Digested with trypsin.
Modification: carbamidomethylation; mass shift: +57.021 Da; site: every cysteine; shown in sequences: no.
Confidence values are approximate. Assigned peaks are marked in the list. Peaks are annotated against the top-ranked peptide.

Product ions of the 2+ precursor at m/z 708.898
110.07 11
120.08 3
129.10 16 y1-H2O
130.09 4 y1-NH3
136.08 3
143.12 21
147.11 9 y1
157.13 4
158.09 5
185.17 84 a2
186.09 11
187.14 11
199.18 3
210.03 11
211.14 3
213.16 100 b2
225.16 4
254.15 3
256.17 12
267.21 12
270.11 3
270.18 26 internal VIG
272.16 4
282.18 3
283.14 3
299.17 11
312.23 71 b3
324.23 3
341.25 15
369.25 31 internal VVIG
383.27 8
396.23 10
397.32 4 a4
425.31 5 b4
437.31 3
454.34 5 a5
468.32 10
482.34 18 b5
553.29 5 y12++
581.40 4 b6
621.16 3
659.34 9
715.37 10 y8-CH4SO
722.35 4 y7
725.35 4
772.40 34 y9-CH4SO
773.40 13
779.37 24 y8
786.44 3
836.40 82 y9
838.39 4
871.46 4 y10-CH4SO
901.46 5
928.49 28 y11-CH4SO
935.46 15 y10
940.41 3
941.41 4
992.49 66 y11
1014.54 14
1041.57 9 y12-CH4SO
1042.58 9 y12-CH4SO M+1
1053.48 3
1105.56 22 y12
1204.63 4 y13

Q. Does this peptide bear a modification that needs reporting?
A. Yes, as follows: oxidation on M13.

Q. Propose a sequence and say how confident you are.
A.
1) IVVIGVGGGGSNM[Oxidation]IK | 0.99

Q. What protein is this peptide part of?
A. Cell division protein FtsZ (ftsZ, P56097, Helicobacter pylori), residues 30 to 44.